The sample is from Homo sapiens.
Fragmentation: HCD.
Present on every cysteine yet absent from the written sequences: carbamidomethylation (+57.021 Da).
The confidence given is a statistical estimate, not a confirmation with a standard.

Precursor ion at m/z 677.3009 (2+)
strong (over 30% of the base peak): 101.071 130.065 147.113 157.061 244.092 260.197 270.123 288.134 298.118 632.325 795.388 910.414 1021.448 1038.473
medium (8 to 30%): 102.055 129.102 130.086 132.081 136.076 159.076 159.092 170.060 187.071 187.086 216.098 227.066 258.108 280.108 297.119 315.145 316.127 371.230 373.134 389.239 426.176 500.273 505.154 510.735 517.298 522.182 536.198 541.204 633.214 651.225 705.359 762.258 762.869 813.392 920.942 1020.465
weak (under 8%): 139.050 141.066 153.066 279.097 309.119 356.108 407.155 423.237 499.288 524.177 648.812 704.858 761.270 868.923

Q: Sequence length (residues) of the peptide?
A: Peptide length = 10 residues.

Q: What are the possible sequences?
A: EWQDYDQEIK
Reliability: 0.99

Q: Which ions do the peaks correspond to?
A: 101.071 imm. Q | 102.055 a1+ | 129.102 y1-H2O+ | 130.086 y1-NH3+ | 136.076 imm. Y | 147.113 y1+ | 159.092 imm. W | 216.098 internal QD-CO | 244.092 internal QD | 258.108 internal QE | 260.197 y2+ | 279.097 internal DY | 288.134 a2+ | 298.118 b2-H2O+ | 315.145 internal WQ | 316.127 b2+ | 371.230 y3-H2O+ | 373.134 internal DQE | 389.239 y3+ | 407.155 internal QDY | 426.176 b3-H2O+ | 499.288 y4-H2O+ | 500.273 y4-NH3+ | 510.735 y8-H2O++ | 517.298 y4+ | 522.182 internal QDYD | 536.198 internal YDQE | 541.204 b4-H2O+ | 632.325 y5+ | 795.388 y6+ | 910.414 y7+ | 1020.465 y8-H2O+ | 1021.448 y8-NH3+ | 1038.473 y8+

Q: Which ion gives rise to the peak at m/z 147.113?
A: m/z 147.113 = y1+; the last residue (K), charge 1+.